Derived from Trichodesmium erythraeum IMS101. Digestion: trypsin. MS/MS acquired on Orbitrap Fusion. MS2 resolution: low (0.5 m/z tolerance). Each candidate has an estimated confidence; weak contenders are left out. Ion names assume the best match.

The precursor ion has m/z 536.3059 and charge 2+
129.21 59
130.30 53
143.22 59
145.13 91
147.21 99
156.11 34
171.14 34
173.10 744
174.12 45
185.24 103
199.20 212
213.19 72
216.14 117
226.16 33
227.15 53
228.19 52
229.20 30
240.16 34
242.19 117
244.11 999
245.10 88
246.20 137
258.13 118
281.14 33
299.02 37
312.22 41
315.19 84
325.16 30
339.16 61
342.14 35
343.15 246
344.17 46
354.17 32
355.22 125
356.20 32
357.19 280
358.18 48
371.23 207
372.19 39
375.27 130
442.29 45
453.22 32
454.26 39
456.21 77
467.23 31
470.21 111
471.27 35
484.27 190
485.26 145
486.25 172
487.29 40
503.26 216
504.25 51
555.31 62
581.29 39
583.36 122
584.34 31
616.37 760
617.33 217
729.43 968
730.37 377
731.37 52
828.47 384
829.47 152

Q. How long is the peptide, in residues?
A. Length: 10 residues.

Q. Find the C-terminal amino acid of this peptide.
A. K (lysine).

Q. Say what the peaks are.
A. 129.21 (y1-18), 145.13 (a2), 147.21 (y1), 173.10 (b2), 216.14 (a3), 226.16 (b3-18), 244.11 (b3), 246.20 (y2), 315.19 (a4), 325.16 (b4-18), 343.15 (b4), 357.19 (y3-18), 375.27 (y3), 456.21 (b5), 486.25 (y4-17), 487.29 (y4-17 isotope), 503.26 (y4), 504.25 (y4 isotope), 616.37 (y5), 617.33 (y5 isotope), 729.43 (y6), 730.37 (y6 isotope), 828.47 (y7), 829.47 (y7 isotope)

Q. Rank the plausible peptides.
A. DGAVILQEVK
Estimated confidence: 99%